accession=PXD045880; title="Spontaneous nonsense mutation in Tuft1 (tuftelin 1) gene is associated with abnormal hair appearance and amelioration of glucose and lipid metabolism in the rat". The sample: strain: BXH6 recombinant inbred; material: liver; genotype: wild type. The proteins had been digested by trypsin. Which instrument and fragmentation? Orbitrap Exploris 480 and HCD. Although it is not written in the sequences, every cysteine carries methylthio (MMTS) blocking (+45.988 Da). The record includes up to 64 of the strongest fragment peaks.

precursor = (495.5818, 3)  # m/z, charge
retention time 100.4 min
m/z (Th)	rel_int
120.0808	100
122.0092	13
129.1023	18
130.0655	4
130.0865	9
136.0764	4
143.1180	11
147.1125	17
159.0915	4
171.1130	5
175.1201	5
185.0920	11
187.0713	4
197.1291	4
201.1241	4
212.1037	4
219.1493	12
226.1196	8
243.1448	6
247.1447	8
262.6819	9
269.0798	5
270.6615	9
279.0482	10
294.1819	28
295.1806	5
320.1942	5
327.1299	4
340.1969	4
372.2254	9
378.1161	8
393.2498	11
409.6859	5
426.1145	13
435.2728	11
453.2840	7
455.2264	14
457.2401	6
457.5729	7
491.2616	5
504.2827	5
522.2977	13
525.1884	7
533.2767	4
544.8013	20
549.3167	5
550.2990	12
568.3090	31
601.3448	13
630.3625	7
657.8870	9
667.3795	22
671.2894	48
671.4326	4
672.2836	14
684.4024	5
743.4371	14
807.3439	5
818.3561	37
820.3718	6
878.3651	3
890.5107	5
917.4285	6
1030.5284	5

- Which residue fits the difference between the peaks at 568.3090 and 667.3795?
  Taking the difference yields 99.0705, in agreement with valine (V), residue mass 99.0684.

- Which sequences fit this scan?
  DPNKLVFCEVFK
Probability: 0.99

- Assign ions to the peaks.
  120.0808 = immonium F, 129.1023 = y1-H2O, 130.0865 = y1-NH3, 147.1125 = y1, 185.0920 = a2, 197.1291 = y3++, 212.1037 = int. PN, 219.1493 = int. VF-CO, 243.1448 = int. NK, 247.1447 = int. VF, 279.0482 = int. CE, 294.1819 = y2, 327.1299 = b3, 340.1969 = int. PNK, 378.1161 = int. CEV, 393.2498 = y3, 409.6859 = y6++, 426.1145 = int. FCE, 453.2840 = int. PNKL, 455.2264 = b4, 457.2401 = y11+++, 457.5729 = y11+++ isotope, 504.2827 = y4-H2O, 522.2977 = y4, 525.1884 = int. VFCE, 550.2990 = b5-H2O, 568.3090 = b5, 667.3795 = b6, 671.2894 = y5, 818.3561 = y6, 917.4285 = y7, 1030.5284 = y8